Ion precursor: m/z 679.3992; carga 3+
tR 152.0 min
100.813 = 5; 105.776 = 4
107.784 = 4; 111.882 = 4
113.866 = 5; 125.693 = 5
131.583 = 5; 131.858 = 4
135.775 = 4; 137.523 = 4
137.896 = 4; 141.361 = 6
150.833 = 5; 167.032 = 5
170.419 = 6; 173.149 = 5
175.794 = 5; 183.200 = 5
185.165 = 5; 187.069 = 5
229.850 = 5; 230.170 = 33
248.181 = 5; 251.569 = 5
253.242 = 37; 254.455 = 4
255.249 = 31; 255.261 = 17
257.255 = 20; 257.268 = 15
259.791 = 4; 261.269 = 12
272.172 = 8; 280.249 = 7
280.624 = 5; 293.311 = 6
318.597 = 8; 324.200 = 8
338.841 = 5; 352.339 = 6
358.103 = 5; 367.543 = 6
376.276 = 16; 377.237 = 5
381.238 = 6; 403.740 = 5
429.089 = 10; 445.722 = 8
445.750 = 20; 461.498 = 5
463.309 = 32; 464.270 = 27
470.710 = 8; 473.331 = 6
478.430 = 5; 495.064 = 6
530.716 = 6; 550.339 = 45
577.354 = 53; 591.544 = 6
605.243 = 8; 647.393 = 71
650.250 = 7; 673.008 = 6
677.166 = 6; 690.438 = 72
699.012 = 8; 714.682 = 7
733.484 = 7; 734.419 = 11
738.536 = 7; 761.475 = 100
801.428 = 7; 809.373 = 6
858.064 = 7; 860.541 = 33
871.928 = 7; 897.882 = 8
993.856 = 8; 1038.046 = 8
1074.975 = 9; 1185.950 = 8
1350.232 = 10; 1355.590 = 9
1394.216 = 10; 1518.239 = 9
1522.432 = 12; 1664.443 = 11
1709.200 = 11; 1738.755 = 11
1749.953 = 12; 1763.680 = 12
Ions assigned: 376.276 is y1 +K[TMT6plex] | 463.309 is y2 +S | 550.339 is y3 +S | 647.393 is y4 +P | 324.200 is y4(2+) | 734.419 is y5 +S | 464.270 is b2 +[TMT6plex]-AY | 577.354 is b3 +L | 690.438 is b4 +L | 761.475 is b5 +A | 860.541 is b6 +V | 733.484 is a5 | 230.170 is tag ion
What it could be:
* [TMT6plex]-AYLLAVLGGNTSPSSK[TMT6plex] 99%
Modifications: a TMT 6/10/11-plex tag on the N-terminus and a TMT 6/10/11-plex tag on K16
Chemical formula: C86[13C]8H156N20[15N]2O27
Precursor error: +1.9 ppm
Share of listed intensity explained: 45%
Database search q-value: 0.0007
Source protein: Large ribosomal subunit protein P2 (A0A3Q2CU71)
Residues: 6-21
Organism: Cyprinodon variegatus
Stretches of unproven order: A1-Y2, L7-T11

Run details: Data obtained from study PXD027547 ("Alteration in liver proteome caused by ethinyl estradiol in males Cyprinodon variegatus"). The biological material was derived from Cyprinodon variegatus. Conditions of this sample: run type: fraction series; material: liver; sex: male; TMT mix: 5 ethinyl estradiol 100 ng/L pools and 5 solvent control (DMSO) pools; time: 7 days exposure. Proteolysis: trypsin. Mass spectrometer used: LTQ Orbitrap Elite.